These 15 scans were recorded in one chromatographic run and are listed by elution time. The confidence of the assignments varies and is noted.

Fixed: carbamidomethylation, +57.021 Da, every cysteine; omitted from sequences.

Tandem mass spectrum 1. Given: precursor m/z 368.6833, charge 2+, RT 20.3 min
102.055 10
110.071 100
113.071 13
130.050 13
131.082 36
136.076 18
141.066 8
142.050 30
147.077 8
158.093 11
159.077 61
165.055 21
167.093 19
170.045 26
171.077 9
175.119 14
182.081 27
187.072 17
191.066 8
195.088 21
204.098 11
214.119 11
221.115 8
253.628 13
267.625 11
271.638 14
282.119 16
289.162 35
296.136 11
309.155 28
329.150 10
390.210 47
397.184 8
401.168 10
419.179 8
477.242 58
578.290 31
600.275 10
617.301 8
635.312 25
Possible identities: {"TGTSTGGR": 0.99}
Peak assignments: 175.119 (y1), 289.162 (y3), 390.210 (y4), 477.242 (y5), 578.290 (y6), 635.312 (y7), 159.077 (b2), 158.093 (y1-17), 617.301 (y7-18), 309.155 (y7-18^2), 141.066 (b2-18), 329.150 (b4-18), 131.082 (a2)

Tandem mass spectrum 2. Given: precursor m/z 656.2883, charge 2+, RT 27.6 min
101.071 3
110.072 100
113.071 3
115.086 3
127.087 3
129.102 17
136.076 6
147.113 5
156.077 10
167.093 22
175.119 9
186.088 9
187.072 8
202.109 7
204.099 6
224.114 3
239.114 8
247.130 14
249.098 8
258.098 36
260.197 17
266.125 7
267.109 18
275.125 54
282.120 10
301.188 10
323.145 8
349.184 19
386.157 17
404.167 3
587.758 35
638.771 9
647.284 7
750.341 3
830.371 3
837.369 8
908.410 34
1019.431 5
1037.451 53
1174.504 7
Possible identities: {"HHEASSQADSSR": 0.99}
Peak assignments: 175.119 (y1), 349.184 (y3), 750.341 (y7), 837.369 (y8), 908.410 (y9), 1037.451 (y10), 1174.504 (y11), 587.758 (y11^2), 275.125 (b2), 404.167 (b3), 1019.431 (y10-18), 386.157 (b3-18), 247.130 (a2), 647.284 (parent-18^2), 187.072 (AD internal), 239.114 (HE-28 internal), 249.098 (HE-18 internal), 267.109 (HE internal), 101.071 (Imm-Q), 110.072 (Imm-H)

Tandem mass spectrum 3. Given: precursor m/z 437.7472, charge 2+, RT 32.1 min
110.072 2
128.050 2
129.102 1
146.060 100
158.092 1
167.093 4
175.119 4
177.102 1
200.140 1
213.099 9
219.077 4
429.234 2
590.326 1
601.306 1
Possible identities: {"RQASSAVR": 0.90}
Peak assignments: 175.119 (y1), 590.326 (y6), 601.306 (b6), 158.092 (y1-17), 429.234 (parent-17^2)

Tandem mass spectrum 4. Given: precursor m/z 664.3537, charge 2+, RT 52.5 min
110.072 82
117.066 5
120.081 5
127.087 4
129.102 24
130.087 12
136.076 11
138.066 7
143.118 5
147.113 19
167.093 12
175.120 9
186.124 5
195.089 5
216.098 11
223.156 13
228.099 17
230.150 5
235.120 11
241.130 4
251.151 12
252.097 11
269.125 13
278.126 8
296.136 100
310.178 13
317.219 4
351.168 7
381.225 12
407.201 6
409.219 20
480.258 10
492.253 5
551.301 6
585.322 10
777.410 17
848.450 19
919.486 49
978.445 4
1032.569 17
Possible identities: {"TGHIAAGTSTNGIK": 0.99}
Peak assignments: 147.113 (y1), 317.219 (y3), 777.410 (y8), 848.450 (y9), 919.486 (y10), 1032.569 (y11), 585.322 (y12^2), 296.136 (b3), 409.219 (b4), 480.258 (b5), 129.102 (y1-18), 130.087 (y1-17), 278.126 (b3-18), 381.225 (a4), 167.093 (GH-28 internal), 195.089 (GH internal), 216.098 (TN internal), 223.156 (HI-28 internal), 251.151 (HI internal), 110.072 (Imm-H)

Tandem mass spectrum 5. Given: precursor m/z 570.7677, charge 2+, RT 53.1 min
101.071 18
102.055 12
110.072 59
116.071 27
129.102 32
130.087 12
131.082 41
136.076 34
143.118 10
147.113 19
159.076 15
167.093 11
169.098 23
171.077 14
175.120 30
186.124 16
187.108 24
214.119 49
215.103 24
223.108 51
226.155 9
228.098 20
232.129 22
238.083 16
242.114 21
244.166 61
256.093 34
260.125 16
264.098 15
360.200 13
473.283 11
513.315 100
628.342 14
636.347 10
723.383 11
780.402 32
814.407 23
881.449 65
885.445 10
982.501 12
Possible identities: not identified

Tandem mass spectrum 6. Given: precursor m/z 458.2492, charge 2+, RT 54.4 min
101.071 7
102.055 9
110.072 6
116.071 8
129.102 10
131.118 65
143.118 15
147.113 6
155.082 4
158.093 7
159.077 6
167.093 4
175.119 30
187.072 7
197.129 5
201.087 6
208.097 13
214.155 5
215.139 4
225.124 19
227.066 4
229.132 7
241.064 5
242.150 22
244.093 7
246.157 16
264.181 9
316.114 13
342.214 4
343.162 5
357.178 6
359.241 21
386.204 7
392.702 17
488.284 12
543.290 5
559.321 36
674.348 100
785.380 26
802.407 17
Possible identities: {"LQDAEIAR": 0.99}
Peak assignments: 175.119 (y1), 246.157 (y2), 359.241 (y3), 488.284 (y4), 559.321 (y5), 674.348 (y6), 802.407 (y7), 242.150 (b2), 357.178 (b3), 158.093 (y1-17), 229.132 (y2-17), 342.214 (y3-17), 785.380 (y7-17), 392.702 (y7-18^2), 225.124 (b2-17), 214.155 (a2), 159.077 (DA-28 internal), 187.072 (DA internal), 201.087 (AE internal), 244.093 (QD internal), 316.114 (DAE internal), 101.071 (Imm-Q), 102.055 (Imm-E)

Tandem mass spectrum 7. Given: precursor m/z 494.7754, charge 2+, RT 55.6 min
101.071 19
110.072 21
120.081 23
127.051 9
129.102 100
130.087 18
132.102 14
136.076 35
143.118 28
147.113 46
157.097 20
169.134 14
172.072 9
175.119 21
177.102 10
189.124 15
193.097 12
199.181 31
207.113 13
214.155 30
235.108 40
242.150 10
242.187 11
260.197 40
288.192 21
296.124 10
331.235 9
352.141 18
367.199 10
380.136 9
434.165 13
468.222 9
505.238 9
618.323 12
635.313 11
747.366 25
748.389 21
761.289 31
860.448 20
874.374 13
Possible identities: {"KLELSENR": 0.90}
Peak assignments: 175.119 (y1), 505.238 (y4), 618.323 (y5), 747.366 (y6), 860.448 (y7), 242.187 (b2)

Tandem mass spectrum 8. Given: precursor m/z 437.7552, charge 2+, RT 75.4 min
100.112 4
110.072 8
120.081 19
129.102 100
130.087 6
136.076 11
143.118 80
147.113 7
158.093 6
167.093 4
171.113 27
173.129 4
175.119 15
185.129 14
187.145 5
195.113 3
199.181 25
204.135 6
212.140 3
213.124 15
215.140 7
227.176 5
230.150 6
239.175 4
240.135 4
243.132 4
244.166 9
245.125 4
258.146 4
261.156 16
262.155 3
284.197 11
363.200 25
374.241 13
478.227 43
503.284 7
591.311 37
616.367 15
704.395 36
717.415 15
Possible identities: {"GILIDTSR": 0.75, "GLLLDTSR": 0.20}
These differ only by I and L, which have the same mass.
Peak assignments, taking the likeliest candidate: 175.119 (y1), 262.155 (y2), 363.200 (y3), 478.227 (y4), 591.311 (y5), 704.395 (y6), 171.113 (b2), 284.197 (b3), 158.093 (y1-17), 245.125 (y2-17), 143.118 (a2), 199.181 (IL-28 internal), 227.176 (IL internal)

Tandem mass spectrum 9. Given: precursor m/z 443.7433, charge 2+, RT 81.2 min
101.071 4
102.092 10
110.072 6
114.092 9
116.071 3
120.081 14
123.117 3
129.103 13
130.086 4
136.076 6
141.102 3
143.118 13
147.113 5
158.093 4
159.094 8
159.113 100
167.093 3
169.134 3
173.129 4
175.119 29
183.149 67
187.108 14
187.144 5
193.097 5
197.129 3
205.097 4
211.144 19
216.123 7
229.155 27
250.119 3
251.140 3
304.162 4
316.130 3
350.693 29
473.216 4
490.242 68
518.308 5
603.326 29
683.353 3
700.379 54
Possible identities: {"SVPIWER": 0.90}
Peak assignments: 175.119 (y1), 304.162 (y2), 490.242 (y3), 603.326 (y4), 700.379 (y5), 350.693 (y5^2), 187.108 (b2), 158.093 (y1-17), 473.216 (y3-17), 683.353 (y5-17), 159.113 (a2), 169.134 (VP-28 internal), 183.149 (PI-28 internal), 197.129 (VP internal), 211.144 (PI internal), 316.130 (WE internal), 159.094 (Imm-W)

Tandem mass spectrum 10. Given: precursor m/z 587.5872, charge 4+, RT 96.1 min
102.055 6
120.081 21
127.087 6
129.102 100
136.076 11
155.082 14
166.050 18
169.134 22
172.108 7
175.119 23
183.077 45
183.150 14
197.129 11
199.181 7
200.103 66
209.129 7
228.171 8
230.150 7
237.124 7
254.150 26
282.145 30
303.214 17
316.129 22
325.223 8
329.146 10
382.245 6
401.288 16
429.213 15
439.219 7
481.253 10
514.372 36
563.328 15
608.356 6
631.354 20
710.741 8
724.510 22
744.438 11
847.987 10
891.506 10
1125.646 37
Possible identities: {"AQEPVKGPVSTKPGSCPIILIR": 0.90}
Peak assignments: 175.119 (y1), 401.288 (y3), 514.372 (y4), 724.510 (y6), 1125.646 (y10), 563.328 (y10^2), 847.987 (y16^2), 608.356 (y17^3), 200.103 (b2), 329.146 (b3), 183.077 (b2-17), 172.108 (a2), 254.150 (GPV internal), 325.223 (PVK internal), 382.245 (PVKG internal), 102.055 (Imm-E)

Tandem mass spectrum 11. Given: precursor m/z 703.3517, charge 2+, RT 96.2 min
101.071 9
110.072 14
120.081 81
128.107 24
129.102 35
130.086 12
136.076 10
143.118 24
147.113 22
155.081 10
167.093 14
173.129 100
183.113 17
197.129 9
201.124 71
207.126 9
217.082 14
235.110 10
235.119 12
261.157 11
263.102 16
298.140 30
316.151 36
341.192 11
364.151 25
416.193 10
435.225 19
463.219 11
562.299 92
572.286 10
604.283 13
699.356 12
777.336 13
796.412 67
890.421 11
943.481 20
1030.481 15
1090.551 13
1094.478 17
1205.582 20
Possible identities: {"VTDFFPHPGFNK": 0.99}
Peak assignments: 147.113 (y1), 261.157 (y2), 562.299 (y5), 699.356 (y6), 796.412 (y7), 943.481 (y8), 1090.551 (y9), 1205.582 (y10), 201.124 (b2), 316.151 (b3), 463.219 (b4), 129.102 (y1-18), 130.086 (y1-17), 183.113 (b2-18), 298.140 (b3-18), 173.129 (a2), 435.225 (a4), 155.081 (PG internal), 207.126 (PH-28 internal), 217.082 (TD internal), 235.110 (DF-28 internal), 235.119 (PH internal), 263.102 (DF internal), 364.151 (TDF internal), 416.193 (PGFN internal), 110.072 (Imm-H), 120.081 (Imm-F)

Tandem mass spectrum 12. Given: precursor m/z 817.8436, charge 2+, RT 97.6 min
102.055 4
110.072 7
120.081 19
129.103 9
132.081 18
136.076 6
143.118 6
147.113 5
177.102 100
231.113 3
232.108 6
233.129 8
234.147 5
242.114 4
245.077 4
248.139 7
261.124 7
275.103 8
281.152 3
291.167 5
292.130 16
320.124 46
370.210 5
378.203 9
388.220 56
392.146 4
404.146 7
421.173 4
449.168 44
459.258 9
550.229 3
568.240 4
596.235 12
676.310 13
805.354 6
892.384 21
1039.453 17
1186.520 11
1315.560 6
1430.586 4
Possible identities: no confident match

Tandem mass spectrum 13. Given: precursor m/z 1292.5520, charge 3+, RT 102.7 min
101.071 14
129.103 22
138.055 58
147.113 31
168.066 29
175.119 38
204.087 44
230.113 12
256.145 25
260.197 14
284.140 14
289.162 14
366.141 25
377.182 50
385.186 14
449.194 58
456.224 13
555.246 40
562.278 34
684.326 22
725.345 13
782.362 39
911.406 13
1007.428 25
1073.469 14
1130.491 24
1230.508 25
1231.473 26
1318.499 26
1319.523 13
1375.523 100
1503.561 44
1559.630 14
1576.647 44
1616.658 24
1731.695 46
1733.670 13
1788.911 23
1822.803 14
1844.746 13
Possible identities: {"TCHRPSCTTEGTTSPWTAIDLQGSCCEGYLCNR": 0.99}
Peak assignments: 175.119 (y1), 289.162 (y2), 449.194 (y3), 562.278 (y4), 725.345 (y5), 782.362 (y6), 911.406 (y7), 1231.473 (y9), 1318.499 (y10), 1375.523 (y11), 1503.561 (y12), 1616.658 (y13), 1731.695 (y14), 555.246 (b4), 1230.508 (b10), 1576.647 (b14), 1130.491 (b20^2), 1559.630 (b14-17), 1007.428 (b18-18^2), 256.145 (PW-28 internal), 284.140 (PW internal), 385.186 (PWT internal), 456.224 (PWTA internal), 101.071 (Imm-Q)

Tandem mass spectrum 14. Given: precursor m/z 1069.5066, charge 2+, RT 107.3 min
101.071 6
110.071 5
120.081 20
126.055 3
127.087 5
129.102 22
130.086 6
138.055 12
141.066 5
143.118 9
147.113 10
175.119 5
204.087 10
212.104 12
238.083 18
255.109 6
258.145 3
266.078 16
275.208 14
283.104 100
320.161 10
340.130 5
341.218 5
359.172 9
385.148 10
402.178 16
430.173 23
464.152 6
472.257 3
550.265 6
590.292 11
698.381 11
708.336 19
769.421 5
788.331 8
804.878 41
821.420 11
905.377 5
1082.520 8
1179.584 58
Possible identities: no confident match

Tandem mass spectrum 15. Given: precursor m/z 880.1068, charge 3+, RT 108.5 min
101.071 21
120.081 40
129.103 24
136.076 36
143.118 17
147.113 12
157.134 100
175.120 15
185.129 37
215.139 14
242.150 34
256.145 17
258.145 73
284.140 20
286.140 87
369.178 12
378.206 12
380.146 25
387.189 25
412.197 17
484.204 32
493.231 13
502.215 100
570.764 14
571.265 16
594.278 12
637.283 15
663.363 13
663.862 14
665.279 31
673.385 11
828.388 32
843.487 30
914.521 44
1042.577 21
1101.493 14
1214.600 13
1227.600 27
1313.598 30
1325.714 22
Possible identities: {"AIGAEECRPNSQPWQAGLFHLTR": 0.90}
Peak assignments: 175.120 (y1), 673.385 (y5), 843.487 (y7), 914.521 (y8), 1042.577 (y9), 1325.714 (y11), 663.363 (y11^2), 1227.600 (y21^2), 185.129 (b2), 242.150 (b3), 571.265 (b6), 1313.598 (b12), 157.134 (a2), 412.197 (QPW internal), 101.071 (Imm-Q), 120.081 (Imm-F), 663.862 (y11^2 isotope)

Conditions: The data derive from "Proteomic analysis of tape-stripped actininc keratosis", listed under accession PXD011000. Sample organism: Homo sapiens. Tape-stripped stratum corneum; RapiGest extraction with sonication and heating, TCEP reduction, iodoacetamide alkylation, trypsin digestion, Oasis HLB desalting; label-free LC-MS/MS on Q Exactive. The sample: material: skin stratum corneum (tape strip); clinical group: actinic keratosis lesion. Peptides were produced with trypsin as the protease. Tandem mass spectra were obtained on Q Exactive by means of HCD fragmentation.